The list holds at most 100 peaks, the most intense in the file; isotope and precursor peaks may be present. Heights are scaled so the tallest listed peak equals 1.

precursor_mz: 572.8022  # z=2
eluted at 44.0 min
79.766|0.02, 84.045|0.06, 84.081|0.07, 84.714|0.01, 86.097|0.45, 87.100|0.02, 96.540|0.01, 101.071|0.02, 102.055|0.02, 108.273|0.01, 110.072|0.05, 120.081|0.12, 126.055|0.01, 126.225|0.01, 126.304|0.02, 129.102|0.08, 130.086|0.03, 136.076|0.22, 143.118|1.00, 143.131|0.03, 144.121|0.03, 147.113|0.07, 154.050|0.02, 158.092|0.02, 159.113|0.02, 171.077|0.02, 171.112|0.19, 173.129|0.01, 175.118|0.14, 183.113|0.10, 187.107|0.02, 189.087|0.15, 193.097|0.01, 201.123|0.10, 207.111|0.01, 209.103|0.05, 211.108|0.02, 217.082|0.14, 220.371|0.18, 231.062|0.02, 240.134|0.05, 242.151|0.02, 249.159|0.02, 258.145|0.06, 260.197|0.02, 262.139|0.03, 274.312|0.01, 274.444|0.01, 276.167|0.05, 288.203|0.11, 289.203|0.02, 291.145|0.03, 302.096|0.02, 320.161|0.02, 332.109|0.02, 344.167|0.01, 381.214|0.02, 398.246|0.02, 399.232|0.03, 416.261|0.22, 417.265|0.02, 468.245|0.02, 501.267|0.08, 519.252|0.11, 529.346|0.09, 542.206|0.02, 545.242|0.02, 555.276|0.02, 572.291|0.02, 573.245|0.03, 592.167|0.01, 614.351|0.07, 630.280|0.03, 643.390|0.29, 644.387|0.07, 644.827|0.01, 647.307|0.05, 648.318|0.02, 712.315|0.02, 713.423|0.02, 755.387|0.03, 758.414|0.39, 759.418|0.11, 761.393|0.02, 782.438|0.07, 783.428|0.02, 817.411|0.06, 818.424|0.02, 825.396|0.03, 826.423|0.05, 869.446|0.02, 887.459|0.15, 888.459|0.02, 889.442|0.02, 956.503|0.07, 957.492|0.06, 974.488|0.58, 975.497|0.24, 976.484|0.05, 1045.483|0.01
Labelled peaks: imm(E-H2O) = 84.05; imm(L/I) = 86.10; imm(L/I) M+1 = 87.10; imm(Q) = 101.07; imm(E) = 102.06; a2 = 143.12; a2 M+1 = 144.12; y1-NH3 = 158.09; b2 = 171.11; internal-IS-CO = 173.13; y1 = 175.12; internal-IS-H2O = 183.11; internal-SE-CO = 189.09; internal-IS = 201.12; internal-SE = 217.08; b3-H2O = 240.13; internal-IQ = 242.15; b3 = 258.15; y2 = 288.20; y2 M+1 = 289.20; internal-SED = 332.11; y3-NH3 = 399.23; y3 = 416.26; y3 M+1 = 417.27; y4 = 529.35; y5 = 643.39; b7-NH3 = 712.32; y6 = 758.41; y6 M+1 = 759.42; y7-H2O = 869.45; y7 = 887.46; y7 M+1 = 888.46; y8 = 974.49; y8 M+1 = 975.50
Peptide call: GISEDNIQLR, almost certain, 99%
Modified residues: none; Calculated mass: 1143.5884 Da; Precursor mass error: +1.3 ppm; Neutral mass: 1143.590 Da; Stretches of unproven order: G1-I2

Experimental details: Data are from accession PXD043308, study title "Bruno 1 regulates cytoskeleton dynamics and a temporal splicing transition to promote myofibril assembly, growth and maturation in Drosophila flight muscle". The sample originates from Drosophila melanogaster. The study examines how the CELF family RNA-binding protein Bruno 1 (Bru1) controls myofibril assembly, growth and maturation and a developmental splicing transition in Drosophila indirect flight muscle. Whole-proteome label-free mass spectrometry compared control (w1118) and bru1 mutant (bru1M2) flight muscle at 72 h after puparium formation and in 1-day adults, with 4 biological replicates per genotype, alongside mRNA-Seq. Recorded for this sample: material: flight muscle. The proteins underwent trypsin digestion. Tandem mass spectra were obtained on Q Exactive HF by means of HCD fragmentation.